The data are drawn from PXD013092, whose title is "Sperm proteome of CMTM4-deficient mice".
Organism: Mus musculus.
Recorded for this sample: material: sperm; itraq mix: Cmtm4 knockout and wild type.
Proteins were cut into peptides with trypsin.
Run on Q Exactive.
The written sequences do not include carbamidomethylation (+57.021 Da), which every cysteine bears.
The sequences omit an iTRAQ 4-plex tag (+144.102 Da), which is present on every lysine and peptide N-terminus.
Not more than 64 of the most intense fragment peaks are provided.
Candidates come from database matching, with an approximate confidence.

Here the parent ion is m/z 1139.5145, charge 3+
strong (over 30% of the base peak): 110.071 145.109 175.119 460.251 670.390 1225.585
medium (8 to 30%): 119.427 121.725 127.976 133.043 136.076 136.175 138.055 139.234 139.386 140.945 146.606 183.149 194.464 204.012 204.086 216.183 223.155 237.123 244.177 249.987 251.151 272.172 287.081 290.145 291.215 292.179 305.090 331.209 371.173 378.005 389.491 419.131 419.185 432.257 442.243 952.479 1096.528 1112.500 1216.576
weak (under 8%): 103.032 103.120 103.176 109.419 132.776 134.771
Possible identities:
#1 VSEPICGSNQVTYEGECHLCSGILYEDR (confidence 0.90)
Formula: C140[13C]3H222N39[15N]O51S3
Calculated mass: 3415.5241 Da
Precursor mass error: -0.7 ppm
Intensity explained: 68%
Bond coverage: 11 of 27
Taxon: Mus musculus
Labelled peaks: {"110.071": "Imm-H", "133.043": "Imm-C(cam)", "136.076": "Imm-Y", "145.109": "cleaved tag", "175.119": "y1", "216.183": "a1", "223.155": "internal-HL-CO", "244.177": "b1", "251.151": "internal-HL", "287.081": "internal-CGS-H2O", "290.145": "y2", "305.090": "internal-CGS", "331.209": "b2", "371.173": "internal-PIC", "419.131": "internal-CGSN", "419.185": "y3", "432.257": "a3", "442.243": "b3-H2O", "460.251": "b3", "670.390": "b5", "952.479": "y8", "1112.500": "y9", "1216.576": "b10", "1225.585": "y10"}